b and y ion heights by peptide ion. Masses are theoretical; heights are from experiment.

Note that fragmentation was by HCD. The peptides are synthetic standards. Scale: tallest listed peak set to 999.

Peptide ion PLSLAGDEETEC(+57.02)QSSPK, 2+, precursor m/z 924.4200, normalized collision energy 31
(147.113, 30) [y1] / (211.144, 519) [b2] / (244.166, 260) [y2] / (298.176, 849) [b3] / (331.198, 140) [y3]
(411.260, 260) [b4] / (418.230, 140) [y4] / (482.297, 200) [b5] / (539.319, 20) [b6] / (546.288, 110) [y5]
(654.346, 150) [b7] / (706.319, 290) [y6] / (719.294, 50) [y13²⁺] / (775.836, 40) [y14²⁺] / (783.388, 40) [b8]
(819.352, 60) [y15²⁺] / (835.361, 170) [y7] / (912.431, 60) [b9] / (936.409, 310) [y8] / (1013.479, 40) [b10]
(1065.452, 240) [y9] / (1142.521, 60) [b11] / (1194.494, 300) [y10] / (1309.521, 190) [y11] / (1366.543, 999) [y12]
(1437.580, 679) [y13] / (1550.664, 160) [y14] / (1637.696, 320) [y15] / (1750.780, 30) [y16]

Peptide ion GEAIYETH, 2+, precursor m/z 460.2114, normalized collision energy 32
(156.077, 739) [y1] / (187.071, 999) [b2] / (257.124, 769) [y2] / (258.108, 509) [b3] / (275.119, 20) [y4²⁺]
(331.661, 30) [y5²⁺] / (371.193, 20) [b4] / (386.167, 220) [y3] / (549.230, 799) [y4] / (662.314, 210) [y5]
(733.352, 240) [y6]

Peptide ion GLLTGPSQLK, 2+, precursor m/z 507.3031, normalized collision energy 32
(147.113, 50) [y1] / (171.113, 310) [b2] / (260.197, 40) [y2] / (284.197, 120) [b3] / (286.674, 50) [y5²⁺]
(315.184, 20) [y6²⁺] / (365.708, 30) [y7²⁺] / (385.245, 70) [b4] / (388.255, 40) [y3] / (422.250, 20) [y8²⁺]
(442.266, 10) [b5] / (475.287, 40) [y4] / (572.340, 280) [y5] / (629.362, 769) [y6] / (730.409, 999) [y7]
(843.493, 260) [y8]

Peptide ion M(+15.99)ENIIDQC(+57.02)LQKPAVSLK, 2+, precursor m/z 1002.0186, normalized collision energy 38
(147.113, 220) [y1] / (260.197, 120) [y2] / (277.085, 839) [b2] / (347.229, 400) [y3] / (391.128, 929) [b3]
(446.297, 140) [y4] / (504.212, 589) [b4] / (517.334, 60) [y5] / (614.387, 999) [y6] / (617.296, 60) [b5]
(636.361, 30) [y11²⁺] / (693.874, 20) [y12²⁺] / (732.323, 20) [b6] / (742.482, 280) [y7] / (870.541, 60) [y8]
(983.625, 80) [y9] / (1143.655, 90) [y10] / (1271.714, 80) [y11] / (1386.741, 150) [y12] / (1499.825, 60) [y13]

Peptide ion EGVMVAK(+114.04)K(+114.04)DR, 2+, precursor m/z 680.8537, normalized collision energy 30
(175.119, 80) [y1] / (187.071, 140) [b2] / (286.140, 320) [b3] / (290.146, 80) [y2] / (417.180, 150) [b4]
(423.233, 80) [y5²⁺] / (472.767, 90) [y6²⁺] / (516.249, 50) [b5] / (532.284, 210) [y3] / (538.287, 220) [y7²⁺]
(587.286, 10) [b6] / (587.822, 70) [y8²⁺] / (616.332, 50) [y9²⁺] / (774.422, 350) [y4] / (829.424, 30) [b7]
(845.459, 999) [y5] / (944.527, 500) [y6] / (1071.562, 20) [b8] / (1075.568, 340) [y7] / (1174.636, 10) [y8]
(1186.589, 20) [b9]

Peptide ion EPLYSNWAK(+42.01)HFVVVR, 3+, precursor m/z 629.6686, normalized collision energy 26
(175.119, 40) [y1] / (227.103, 10) [b2] / (274.187, 20) [y2] / (373.256, 60) [y3] / (378.729, 50) [y6²⁺]
(463.782, 60) [y7²⁺] / (472.324, 40) [y4] / (499.301, 120) [y8²⁺] / (592.340, 150) [y9²⁺] / (619.393, 80) [y5]
(649.362, 230) [y10²⁺] / (692.878, 999) [y11²⁺] / (756.452, 110) [y6] / (774.410, 450) [y12²⁺] / (830.952, 170) [y13²⁺]
(926.557, 60) [y7] / (997.594, 40) [y8]

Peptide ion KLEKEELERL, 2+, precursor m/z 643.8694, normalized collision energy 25
(132.102, 30) [y1] / (242.186, 260) [b2] / (288.203, 230) [y2] / (371.229, 380) [b3] / (417.246, 120) [y3]
(458.759, 90) [y7²⁺] / (499.324, 370) [b4] / (523.280, 450) [y8²⁺] / (530.330, 280) [y4] / (578.322, 719) [b9²⁺]
(579.822, 999) [y9²⁺] / (628.366, 110) [b5] / (659.372, 390) [y5] / (757.409, 110) [b6] / (788.415, 739) [y6]
(916.510, 579) [y7] / (999.536, 140) [b8] / (1045.552, 869) [y8] / (1158.636, 480) [y9]

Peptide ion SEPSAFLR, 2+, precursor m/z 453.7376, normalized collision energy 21
(217.082, 180) [b2] / (345.700, 999) [y6²⁺] / (506.309, 20) [y4] / (593.341, 40) [y5] / (690.393, 420) [y6]

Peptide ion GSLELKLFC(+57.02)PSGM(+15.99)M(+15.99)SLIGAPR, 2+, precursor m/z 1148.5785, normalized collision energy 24
(272.172, 278) [y2] / (387.187, 278) [b4] / (400.230, 333) [y4] / (500.271, 500) [b5] / (513.314, 111) [y5]
(628.366, 222) [b6] / (741.451, 833) [b7] / (834.899, 111) [y15²⁺] / (888.519, 888) [b8] / (898.946, 278) [y16²⁺]
(955.488, 333) [y17²⁺] / (1048.550, 999) [b9] / (1064.523, 111) [y10] / (1120.068, 166) [y20²⁺] / (1248.608, 999) [y12]
(1408.638, 611) [y13] / (1555.707, 500) [y14] / (1668.791, 555) [y15] / (1896.927, 166) [b17]

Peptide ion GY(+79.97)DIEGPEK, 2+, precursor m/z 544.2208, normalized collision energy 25
(147.113, 150) [y1] / (276.155, 30) [y2] / (301.058, 390) [b2] / (373.208, 110) [y3] / (416.085, 869) [b3]
(430.230, 999) [y4] / (515.710, 30) [y8²⁺] / (529.169, 160) [b4] / (559.272, 649) [y5] / (658.212, 160) [b5]
(672.356, 240) [y6] / (715.233, 30) [b6] / (787.383, 579) [y7]

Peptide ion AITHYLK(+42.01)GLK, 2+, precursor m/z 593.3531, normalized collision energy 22
(147.113, 170) [y1] / (185.128, 90) [b2] / (286.176, 40) [b3] / (317.218, 40) [y3] / (423.235, 120) [b4]
(450.769, 250) [y7²⁺] / (487.324, 30) [y4] / (501.293, 999) [y8²⁺] / (557.835, 50) [y9²⁺] / (586.298, 100) [b5]
(600.408, 130) [y5] / (699.382, 30) [b6] / (763.471, 240) [y6] / (869.488, 110) [b7] / (900.530, 160) [y7]
(1001.578, 240) [y8] / (1039.594, 180) [b9]

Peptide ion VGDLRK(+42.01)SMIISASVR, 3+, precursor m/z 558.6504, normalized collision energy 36
(157.097, 50) [b2] / (175.119, 180) [y1] / (361.219, 100) [y3] / (399.727, 50) [b7²⁺] / (432.257, 180) [y4]
(519.289, 999) [y5] / (632.373, 759) [y6] / (701.914, 460) [y12²⁺] / (711.415, 40) [b6] / (745.457, 260) [y7]
(759.427, 40) [y13²⁺] / (787.938, 310) [y14²⁺] / (798.447, 140) [b7] / (876.497, 40) [y8] / (929.487, 440) [b8]
(1042.571, 190) [b9]

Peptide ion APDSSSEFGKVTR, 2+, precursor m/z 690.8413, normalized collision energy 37
(169.097, 300) [b2] / (175.119, 260) [y1] / (276.167, 200) [y2] / (284.124, 300) [b3] / (354.214, 60) [y6²⁺]
(371.156, 80) [b4] / (375.235, 220) [y3] / (462.251, 60) [y8²⁺] / (503.330, 80) [y4] / (505.767, 70) [y9²⁺]
(549.283, 160) [y10²⁺] / (560.352, 500) [y5] / (606.796, 130) [y11²⁺] / (655.323, 460) [y12²⁺] / (674.263, 30) [b7]
(707.420, 779) [y6] / (836.462, 470) [y7] / (923.495, 799) [y8] / (1010.527, 609) [y9] / (1097.559, 869) [y10]
(1212.585, 999) [y11] / (1309.638, 70) [y12]